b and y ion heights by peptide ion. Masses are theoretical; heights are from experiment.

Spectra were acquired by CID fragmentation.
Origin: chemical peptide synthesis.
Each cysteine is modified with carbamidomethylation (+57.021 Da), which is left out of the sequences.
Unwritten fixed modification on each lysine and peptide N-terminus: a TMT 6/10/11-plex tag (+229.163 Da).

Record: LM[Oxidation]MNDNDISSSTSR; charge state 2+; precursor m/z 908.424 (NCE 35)
mass_to_charge = 737.379 h = 999 ann = y7
mass_to_charge = 850.400 h = 375 ann = b5
mass_to_charge = 852.406 h = 125 ann = y8
mass_to_charge = 966.449 h = 624 ann = y9
mass_to_charge = 1079.470 h = 500 ann = b7

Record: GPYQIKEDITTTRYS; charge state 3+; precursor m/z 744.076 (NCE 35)
mass_to_charge = 287.192 h = 20 ann = b1
mass_to_charge = 478.738 h = 10 ann = y8²⁺
mass_to_charge = 526.262 h = 10 ann = y4
mass_to_charge = 547.308 h = 20 ann = b3
mass_to_charge = 573.358 h = 100 ann = b6²⁺
mass_to_charge = 627.310 h = 40 ann = y5
mass_to_charge = 637.879 h = 70 ann = b7²⁺
mass_to_charge = 675.366 h = 50 ann = b4
mass_to_charge = 695.393 h = 999 ann = b8²⁺
mass_to_charge = 721.888 h = 50 ann = y10²⁺
mass_to_charge = 728.357 h = 40 ann = y6
mass_to_charge = 751.935 h = 40 ann = b9²⁺
mass_to_charge = 778.430 h = 30 ann = y11²⁺
mass_to_charge = 788.450 h = 40 ann = b5
mass_to_charge = 802.458 h = 50 ann = b10²⁺
mass_to_charge = 841.441 h = 340 ann = y7
mass_to_charge = 842.459 h = 140 ann = y12²⁺
mass_to_charge = 852.982 h = 30 ann = b11²⁺
mass_to_charge = 903.506 h = 40 ann = b12²⁺
mass_to_charge = 923.991 h = 20 ann = y13²⁺
mass_to_charge = 956.468 h = 60 ann = y8
mass_to_charge = 972.517 h = 70 ann = y14²⁺
mass_to_charge = 1085.511 h = 30 ann = y9

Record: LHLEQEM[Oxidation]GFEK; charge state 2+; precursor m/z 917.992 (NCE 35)
mass_to_charge = 343.254 h = 562 ann = b1
mass_to_charge = 376.276 h = 812 ann = y1
mass_to_charge = 480.313 h = 874 ann = b2
mass_to_charge = 505.318 h = 375 ann = y2
mass_to_charge = 592.303 h = 62 ann = b8²⁺
mass_to_charge = 593.397 h = 687 ann = b3
mass_to_charge = 652.387 h = 125 ann = y3
mass_to_charge = 665.837 h = 62 ann = b9²⁺
mass_to_charge = 709.408 h = 437 ann = y4
mass_to_charge = 722.440 h = 999 ann = b4
mass_to_charge = 730.358 h = 125 ann = b10²⁺
mass_to_charge = 746.869 h = 687 ann = y10²⁺
mass_to_charge = 850.498 h = 562 ann = b5
mass_to_charge = 856.444 h = 437 ann = y5
mass_to_charge = 979.541 h = 624 ann = b6
mass_to_charge = 985.486 h = 125 ann = y6
mass_to_charge = 1113.545 h = 312 ann = y7
mass_to_charge = 1126.576 h = 125 ann = b7
mass_to_charge = 1242.587 h = 437 ann = y8
mass_to_charge = 1330.666 h = 250 ann = b9
mass_to_charge = 1355.671 h = 375 ann = y9
mass_to_charge = 1459.709 h = 500 ann = b10
mass_to_charge = 1492.730 h = 250 ann = y10

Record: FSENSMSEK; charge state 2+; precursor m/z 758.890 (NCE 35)
mass_to_charge = 376.276 h = 719 ann = y1
mass_to_charge = 377.239 h = 549 ann = b1
mass_to_charge = 464.271 h = 290 ann = b2
mass_to_charge = 505.318 h = 210 ann = y2
mass_to_charge = 570.774 h = 30 ann = y8²⁺
mass_to_charge = 592.350 h = 619 ann = y3
mass_to_charge = 593.313 h = 729 ann = b3
mass_to_charge = 707.356 h = 420 ann = b4
mass_to_charge = 723.391 h = 380 ann = y4
mass_to_charge = 794.388 h = 360 ann = b5
mass_to_charge = 810.423 h = 470 ann = y5
mass_to_charge = 924.466 h = 769 ann = y6
mass_to_charge = 925.429 h = 639 ann = b6
mass_to_charge = 1012.461 h = 240 ann = b7
mass_to_charge = 1053.508 h = 280 ann = y7
mass_to_charge = 1140.540 h = 939 ann = y8
mass_to_charge = 1141.503 h = 999 ann = b8